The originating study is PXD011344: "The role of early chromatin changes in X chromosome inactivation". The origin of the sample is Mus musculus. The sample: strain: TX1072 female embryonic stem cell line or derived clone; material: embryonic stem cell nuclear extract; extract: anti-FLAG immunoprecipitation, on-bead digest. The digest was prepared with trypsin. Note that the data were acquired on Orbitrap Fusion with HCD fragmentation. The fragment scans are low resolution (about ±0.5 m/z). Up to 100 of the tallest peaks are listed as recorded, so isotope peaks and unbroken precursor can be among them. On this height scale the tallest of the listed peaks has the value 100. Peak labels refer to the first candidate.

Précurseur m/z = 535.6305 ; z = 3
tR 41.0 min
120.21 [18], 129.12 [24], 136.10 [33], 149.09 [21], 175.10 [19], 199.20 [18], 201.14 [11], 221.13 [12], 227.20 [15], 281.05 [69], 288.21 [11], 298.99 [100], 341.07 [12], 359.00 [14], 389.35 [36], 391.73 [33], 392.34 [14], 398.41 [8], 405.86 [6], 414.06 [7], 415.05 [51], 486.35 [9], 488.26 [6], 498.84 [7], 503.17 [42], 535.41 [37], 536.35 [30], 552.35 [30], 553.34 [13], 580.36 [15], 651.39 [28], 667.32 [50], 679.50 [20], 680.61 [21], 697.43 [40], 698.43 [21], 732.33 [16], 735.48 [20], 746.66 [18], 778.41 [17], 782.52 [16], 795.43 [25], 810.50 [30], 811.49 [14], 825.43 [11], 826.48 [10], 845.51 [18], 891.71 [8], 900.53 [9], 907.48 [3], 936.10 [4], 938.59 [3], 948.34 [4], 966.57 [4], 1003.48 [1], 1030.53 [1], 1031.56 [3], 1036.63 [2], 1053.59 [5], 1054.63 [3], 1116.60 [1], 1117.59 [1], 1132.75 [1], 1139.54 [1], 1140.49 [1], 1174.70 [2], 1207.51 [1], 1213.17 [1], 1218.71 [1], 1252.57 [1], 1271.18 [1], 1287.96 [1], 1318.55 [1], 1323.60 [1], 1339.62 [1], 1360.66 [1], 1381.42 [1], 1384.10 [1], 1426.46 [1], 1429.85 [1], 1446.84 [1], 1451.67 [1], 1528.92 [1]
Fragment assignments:
y1 +R: 175.10
y2 +I: 288.21
y3 +T: 389.35
y4 +Y: 552.35
y5 +D: 667.32
y6 +Q: 795.43
y12^2: 746.66
b6: 697.43
b7 +L: 810.50
b7^2: 405.86
b8 +Q: 938.59
b9 +D: 1053.59
y6-NH3: 778.41
b6-H2O: 679.50
y6^2 or b3: 398.41
imm(Y): 136.10
y4 M+1: 553.34
b6 M+1: 698.43
b7 M+1: 811.49
b9 M+1: 1054.63
Interpretation: LQRIEGLQDYTIR
ID confidence: 99%
Not ruled out: -
PTMs: none | Calculated monoisotopic mass: 1603.8682 Da | Error: +0.9 ppm | Cleavages seen: 8 of 12 | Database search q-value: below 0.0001 | Organism: Mus musculus | Order taken from the database: Q2-G6